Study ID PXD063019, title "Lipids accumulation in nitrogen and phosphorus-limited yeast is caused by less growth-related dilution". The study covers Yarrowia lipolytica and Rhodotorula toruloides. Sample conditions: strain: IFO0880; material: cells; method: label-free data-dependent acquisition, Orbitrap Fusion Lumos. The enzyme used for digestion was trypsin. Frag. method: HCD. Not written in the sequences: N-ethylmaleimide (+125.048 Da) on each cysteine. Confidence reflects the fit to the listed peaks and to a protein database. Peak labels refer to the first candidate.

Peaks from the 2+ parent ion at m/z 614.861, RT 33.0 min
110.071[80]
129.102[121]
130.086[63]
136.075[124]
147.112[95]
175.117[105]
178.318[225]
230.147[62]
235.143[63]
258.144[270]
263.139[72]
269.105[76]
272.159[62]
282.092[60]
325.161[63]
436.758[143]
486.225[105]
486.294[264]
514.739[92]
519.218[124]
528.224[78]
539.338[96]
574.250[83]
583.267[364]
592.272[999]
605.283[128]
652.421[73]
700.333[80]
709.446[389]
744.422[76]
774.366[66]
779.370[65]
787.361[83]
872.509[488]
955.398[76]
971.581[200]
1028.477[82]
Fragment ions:
147.11 → y1
539.34 → y4
652.42 → y5
709.45 → y6
872.51 → y7
436.76 → y7^2
971.58 → y8
486.29 → y8^2
258.14 → b3
129.10 → y1-H2O
130.09 → y1-NH3
230.15 → a3
235.14 → int VY-CO
263.14 → int VY
110.07 → Imm-H
136.08 → Imm-Y
Rank 1: SGIVYGIVHRK, probability 99%
Monoisotopic mass: 1227.7088 Da; Share of listed intensity explained: 46%; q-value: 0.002; Residues the ladder does not order: S1-I3, V8-R10